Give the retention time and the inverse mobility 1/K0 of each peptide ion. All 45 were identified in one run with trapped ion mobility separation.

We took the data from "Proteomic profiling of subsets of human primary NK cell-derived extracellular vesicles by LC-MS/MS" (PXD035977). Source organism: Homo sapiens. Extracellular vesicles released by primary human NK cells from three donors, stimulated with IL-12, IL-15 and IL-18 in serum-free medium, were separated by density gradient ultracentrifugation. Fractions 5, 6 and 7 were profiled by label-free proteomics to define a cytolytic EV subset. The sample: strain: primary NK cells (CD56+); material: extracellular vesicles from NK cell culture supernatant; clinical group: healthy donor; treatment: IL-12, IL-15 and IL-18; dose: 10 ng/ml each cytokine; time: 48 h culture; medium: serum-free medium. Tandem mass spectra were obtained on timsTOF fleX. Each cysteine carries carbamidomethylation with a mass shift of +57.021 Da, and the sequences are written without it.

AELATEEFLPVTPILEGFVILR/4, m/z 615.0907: 65.2 min, 1/K0 0.934
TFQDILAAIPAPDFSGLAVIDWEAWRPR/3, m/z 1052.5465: 64.0 min, 1/K0 1.251
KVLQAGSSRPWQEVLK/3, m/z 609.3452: 19.3 min, 1/K0 0.911
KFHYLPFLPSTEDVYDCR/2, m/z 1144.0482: 35.3 min, 1/K0 1.249
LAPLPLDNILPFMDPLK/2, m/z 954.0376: 62.7 min, 1/K0 1.196
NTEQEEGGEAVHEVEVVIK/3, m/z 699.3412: 27.1 min, 1/K0 1.001
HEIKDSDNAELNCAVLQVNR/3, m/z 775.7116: 19.7 min, 1/K0 0.920
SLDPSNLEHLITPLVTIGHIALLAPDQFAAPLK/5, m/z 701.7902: 63.6 min, 1/K0 0.984
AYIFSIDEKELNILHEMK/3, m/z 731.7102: 42.0 min, 1/K0 1.025
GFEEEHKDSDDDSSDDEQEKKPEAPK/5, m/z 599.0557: 8.1 min, 1/K0 0.879
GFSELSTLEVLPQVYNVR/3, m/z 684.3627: 50.3 min, 1/K0 0.988
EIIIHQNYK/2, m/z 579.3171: 11.0 min, 1/K0 0.927
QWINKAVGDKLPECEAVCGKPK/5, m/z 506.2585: 18.8 min, 1/K0 0.863
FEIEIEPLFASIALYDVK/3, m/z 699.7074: 62.3 min, 1/K0 1.017
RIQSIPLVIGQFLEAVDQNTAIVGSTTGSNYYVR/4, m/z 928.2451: 61.6 min, 1/K0 1.166
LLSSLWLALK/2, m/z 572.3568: 53.3 min, 1/K0 0.963
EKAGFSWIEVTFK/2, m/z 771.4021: 37.1 min, 1/K0 1.051
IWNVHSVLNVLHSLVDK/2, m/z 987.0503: 52.2 min, 1/K0 1.277
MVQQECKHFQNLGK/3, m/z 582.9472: 9.1 min, 1/K0 0.876
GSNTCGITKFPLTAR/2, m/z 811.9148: 19.8 min, 1/K0 1.122
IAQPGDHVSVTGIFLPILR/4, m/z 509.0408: 47.2 min, 1/K0 0.853
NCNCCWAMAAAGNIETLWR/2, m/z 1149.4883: 49.1 min, 1/K0 1.251
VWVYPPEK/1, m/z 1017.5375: 17.3 min, 1/K0 1.131
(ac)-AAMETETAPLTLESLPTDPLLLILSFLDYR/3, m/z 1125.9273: 66.3 min, 1/K0 1.269
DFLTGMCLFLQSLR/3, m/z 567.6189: 65.1 min, 1/K0 0.858
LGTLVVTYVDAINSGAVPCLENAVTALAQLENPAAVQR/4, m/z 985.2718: 65.2 min, 1/K0 1.203
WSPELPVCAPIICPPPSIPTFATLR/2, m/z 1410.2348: 57.9 min, 1/K0 1.278
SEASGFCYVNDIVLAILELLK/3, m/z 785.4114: 65.8 min, 1/K0 1.017
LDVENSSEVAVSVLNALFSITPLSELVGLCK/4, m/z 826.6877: 65.8 min, 1/K0 1.070
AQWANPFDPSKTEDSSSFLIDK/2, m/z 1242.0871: 39.2 min, 1/K0 1.277
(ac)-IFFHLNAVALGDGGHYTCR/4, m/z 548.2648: 45.5 min, 1/K0 0.907
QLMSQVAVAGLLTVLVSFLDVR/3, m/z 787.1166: 65.8 min, 1/K0 1.112
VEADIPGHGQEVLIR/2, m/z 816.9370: 21.9 min, 1/K0 1.093
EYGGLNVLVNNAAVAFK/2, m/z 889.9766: 45.1 min, 1/K0 1.131
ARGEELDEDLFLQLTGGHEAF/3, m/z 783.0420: 49.6 min, 1/K0 0.931
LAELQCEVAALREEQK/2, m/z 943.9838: 25.8 min, 1/K0 1.161
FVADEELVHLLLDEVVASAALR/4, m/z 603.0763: 64.2 min, 1/K0 0.903
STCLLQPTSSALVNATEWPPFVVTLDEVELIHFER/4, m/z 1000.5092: 63.2 min, 1/K0 1.195
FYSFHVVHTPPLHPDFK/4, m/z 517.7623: 26.4 min, 1/K0 0.867
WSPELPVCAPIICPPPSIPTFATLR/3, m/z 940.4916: 57.9 min, 1/K0 1.027
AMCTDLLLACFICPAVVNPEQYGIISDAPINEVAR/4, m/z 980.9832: 62.5 min, 1/K0 1.184
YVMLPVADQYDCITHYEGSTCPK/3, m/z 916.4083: 35.5 min, 1/K0 1.039
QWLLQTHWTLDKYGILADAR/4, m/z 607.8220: 43.3 min, 1/K0 0.919
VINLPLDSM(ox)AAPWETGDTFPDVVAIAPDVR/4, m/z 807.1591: 57.9 min, 1/K0 1.050
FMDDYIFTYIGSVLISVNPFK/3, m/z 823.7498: 65.7 min, 1/K0 1.080